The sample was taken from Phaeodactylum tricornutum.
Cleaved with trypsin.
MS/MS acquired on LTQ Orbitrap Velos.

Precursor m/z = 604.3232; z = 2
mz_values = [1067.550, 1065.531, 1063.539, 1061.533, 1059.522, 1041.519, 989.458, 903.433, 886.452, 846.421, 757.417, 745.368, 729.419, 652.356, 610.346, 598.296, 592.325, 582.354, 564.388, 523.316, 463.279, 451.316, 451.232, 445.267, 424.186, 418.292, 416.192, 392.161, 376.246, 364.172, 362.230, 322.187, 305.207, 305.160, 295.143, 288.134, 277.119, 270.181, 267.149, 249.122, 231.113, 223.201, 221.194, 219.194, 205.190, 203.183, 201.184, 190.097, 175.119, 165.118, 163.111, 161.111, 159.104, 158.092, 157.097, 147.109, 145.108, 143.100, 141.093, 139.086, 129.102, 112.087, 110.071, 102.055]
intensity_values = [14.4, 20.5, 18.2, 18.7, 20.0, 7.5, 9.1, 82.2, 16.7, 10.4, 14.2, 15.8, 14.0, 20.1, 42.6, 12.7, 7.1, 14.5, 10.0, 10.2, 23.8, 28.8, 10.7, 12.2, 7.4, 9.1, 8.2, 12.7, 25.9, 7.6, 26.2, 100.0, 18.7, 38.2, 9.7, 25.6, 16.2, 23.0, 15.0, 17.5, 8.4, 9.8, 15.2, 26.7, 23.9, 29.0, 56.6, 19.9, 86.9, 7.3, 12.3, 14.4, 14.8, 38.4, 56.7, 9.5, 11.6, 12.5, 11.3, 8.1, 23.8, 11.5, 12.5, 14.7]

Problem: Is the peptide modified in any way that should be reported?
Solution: Yes; an iTRAQ 8-plex tag on the N-terminus.

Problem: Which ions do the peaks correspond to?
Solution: y1 +R at 175.119 | y2 +F at 322.187 | y3 +E at 451.232 | y4 +F at 598.296 | y5 +F at 745.368 | y6 +T at 846.421 | b1 +[iTRAQ8plex]-G at 362.230 | b2 +T at 463.279 | b3 +F at 610.346 | b4 +F at 757.417 | b5 +E at 886.452 | y1-NH3 at 158.092 | y2-NH3 at 305.160 | b2-H2O at 445.267 | a3 at 582.354 | a4 at 729.419 | internal-FFE at 424.186 | immonium E at 102.055 | immonium R-NH3 at 112.087

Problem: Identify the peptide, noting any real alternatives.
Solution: [iTRAQ8plex]-GTFFEFR [0.99]

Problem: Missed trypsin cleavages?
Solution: None were missed.